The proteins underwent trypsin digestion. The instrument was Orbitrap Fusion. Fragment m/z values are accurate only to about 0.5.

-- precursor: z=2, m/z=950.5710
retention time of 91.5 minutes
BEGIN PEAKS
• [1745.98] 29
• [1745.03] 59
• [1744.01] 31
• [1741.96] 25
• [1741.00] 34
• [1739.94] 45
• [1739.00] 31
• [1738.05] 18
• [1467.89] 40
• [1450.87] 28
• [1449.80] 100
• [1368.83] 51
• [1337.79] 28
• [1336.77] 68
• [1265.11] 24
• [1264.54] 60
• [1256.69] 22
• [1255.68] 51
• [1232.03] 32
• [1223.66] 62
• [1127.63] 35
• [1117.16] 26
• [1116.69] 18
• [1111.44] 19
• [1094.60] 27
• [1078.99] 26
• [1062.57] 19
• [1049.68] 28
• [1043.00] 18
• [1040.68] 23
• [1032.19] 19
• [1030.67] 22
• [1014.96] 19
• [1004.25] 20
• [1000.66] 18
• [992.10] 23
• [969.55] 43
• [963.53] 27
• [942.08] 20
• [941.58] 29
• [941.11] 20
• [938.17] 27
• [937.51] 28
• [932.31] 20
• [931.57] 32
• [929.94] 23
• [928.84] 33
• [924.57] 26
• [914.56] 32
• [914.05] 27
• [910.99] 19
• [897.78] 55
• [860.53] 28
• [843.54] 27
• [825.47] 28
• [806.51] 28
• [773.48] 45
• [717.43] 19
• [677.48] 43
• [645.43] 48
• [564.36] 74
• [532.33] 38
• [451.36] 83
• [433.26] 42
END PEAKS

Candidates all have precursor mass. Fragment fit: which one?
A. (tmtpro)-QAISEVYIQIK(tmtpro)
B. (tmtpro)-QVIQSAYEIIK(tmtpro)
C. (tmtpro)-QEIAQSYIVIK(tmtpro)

Choice B, (tmtpro)-QVIQSAYEIIK(tmtpro). Matched b and y ion counts: 7 for A, 20 for B and 6 for C.

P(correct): 99%
Peaks accounted for:
| m/z | ion |
|---|---|
| 433.26 | b1 |
| 451.36 | y1 |
| 532.33 | b2 |
| 564.36 | y2 |
| 645.43 | b3 |
| 677.48 | y3 |
| 773.48 | b4 |
| 806.51 | y4 |
| 843.54 | b5-NH3 |
| 860.53 | b5 |
| 914.56 | b6-NH3 |
| 931.57 | b6 |
| 941.58 | p-H2O(2+) |
| 969.55 | y5 |
| 1040.68 | y6 |
| 1094.60 | b7 |
| 1127.63 | y7 |
| 1223.66 | b8 |
| 1255.68 | y8 |
| 1256.69 | y8 isotope |
| 1336.77 | b9 |
| 1337.79 | b9 isotope |
| 1368.83 | y9 |
| 1449.80 | b10 |
| 1467.89 | y10 |